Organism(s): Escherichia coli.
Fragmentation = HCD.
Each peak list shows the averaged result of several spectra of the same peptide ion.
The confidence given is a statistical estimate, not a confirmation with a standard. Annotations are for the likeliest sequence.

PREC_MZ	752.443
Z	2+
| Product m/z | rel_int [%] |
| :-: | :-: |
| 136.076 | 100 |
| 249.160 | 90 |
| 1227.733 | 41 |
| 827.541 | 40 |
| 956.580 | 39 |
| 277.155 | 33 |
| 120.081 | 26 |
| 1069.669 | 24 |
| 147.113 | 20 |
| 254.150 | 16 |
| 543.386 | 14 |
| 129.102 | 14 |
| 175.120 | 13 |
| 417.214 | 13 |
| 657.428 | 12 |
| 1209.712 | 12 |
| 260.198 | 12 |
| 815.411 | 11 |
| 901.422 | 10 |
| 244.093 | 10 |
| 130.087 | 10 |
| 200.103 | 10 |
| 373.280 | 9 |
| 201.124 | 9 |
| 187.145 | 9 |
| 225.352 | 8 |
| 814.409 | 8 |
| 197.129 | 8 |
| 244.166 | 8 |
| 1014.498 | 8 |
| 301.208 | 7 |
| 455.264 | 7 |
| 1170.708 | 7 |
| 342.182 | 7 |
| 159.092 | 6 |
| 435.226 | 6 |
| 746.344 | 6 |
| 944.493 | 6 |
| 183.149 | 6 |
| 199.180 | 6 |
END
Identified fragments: 147.113 y1+ +K, 260.198 y2+ +L, 373.280 y3+ +I, 543.386 y5+ +GL, 657.428 y6+ +N, 827.541 y8+ +GL, 956.580 y9+ +E, 1069.669 y10+ +L, 1170.708 y11+ +T, 1227.733 y12+ +G, 277.155 b2+ +YL, 435.226 b4+ +GT, 129.102 y1-H2O+, 130.087 y1-NH3+, 1209.712 y12-H2O+, 417.214 b4-H2O+, 249.160 a2+, 342.182 GLNG internal, 136.076 Imm-Y
Proposed peptide: YLGTLEGLNGLILK [99%]
Modifications: none
Monoisotopic mass: 1502.8708 Da
Matched intensity: 72%
Cleavages seen: 10 of 13